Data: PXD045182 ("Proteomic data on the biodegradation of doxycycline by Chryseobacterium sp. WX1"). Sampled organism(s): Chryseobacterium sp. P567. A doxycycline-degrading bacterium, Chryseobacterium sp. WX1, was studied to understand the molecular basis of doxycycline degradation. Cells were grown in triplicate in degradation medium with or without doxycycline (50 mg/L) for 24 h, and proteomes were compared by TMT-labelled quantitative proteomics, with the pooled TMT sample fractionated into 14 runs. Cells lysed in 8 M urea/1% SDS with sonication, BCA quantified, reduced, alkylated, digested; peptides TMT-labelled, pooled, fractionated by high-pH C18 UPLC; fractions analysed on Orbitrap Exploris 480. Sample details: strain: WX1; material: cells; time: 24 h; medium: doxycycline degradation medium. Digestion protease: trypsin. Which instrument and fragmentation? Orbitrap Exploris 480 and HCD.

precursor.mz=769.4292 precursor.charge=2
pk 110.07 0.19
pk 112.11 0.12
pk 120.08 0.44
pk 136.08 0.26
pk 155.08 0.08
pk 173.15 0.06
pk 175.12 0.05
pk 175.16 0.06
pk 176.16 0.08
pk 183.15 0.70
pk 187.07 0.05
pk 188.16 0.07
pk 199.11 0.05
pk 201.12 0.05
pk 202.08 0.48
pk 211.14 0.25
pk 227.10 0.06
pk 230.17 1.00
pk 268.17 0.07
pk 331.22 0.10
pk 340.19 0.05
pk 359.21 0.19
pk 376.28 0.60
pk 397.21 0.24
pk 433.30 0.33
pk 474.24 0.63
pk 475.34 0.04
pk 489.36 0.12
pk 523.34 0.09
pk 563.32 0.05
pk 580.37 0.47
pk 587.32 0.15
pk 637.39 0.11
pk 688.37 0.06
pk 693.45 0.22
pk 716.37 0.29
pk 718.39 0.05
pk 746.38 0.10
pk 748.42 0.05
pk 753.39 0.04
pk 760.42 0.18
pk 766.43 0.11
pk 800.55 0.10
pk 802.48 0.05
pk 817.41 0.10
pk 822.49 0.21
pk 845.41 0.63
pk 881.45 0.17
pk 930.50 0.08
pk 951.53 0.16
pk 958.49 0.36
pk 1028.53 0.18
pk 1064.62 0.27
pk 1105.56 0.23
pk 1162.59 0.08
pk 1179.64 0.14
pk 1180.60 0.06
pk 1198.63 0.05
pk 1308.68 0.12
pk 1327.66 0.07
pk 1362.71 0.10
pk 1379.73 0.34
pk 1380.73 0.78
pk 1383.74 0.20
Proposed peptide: [+229.1629]-EDLEEIFGK[+229.1629]
Chance of being right: 0.99
Chemical formula: C64[13C]8H114N12[15N]2O22 | Error: -0.2 ppm | Matched intensity: 54% | Bond coverage: 8 of 8 | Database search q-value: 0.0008 | Precursor neutral mass: 1536.844 Da | Stretches of unproven order: none
Peaks accounted for: [(376.28, "y1"), (433.30, "y2"), (580.37, "y3"), (693.45, "y4"), (822.49, "y5"), (951.53, "y6"), (1064.62, "y7"), (1179.64, "y8"), (359.21, "b1"), (474.24, "b2"), (587.32, "b3"), (716.37, "b4"), (845.41, "b5"), (958.49, "b6"), (1105.56, "b7"), (1162.59, "b8"), (331.22, "a1"), (688.37, "a4"), (817.41, "a5"), (930.50, "a6"), (760.42, "precursor-H2O^2"), (120.08, "Imm-F"), (230.17, "cleaved tag")]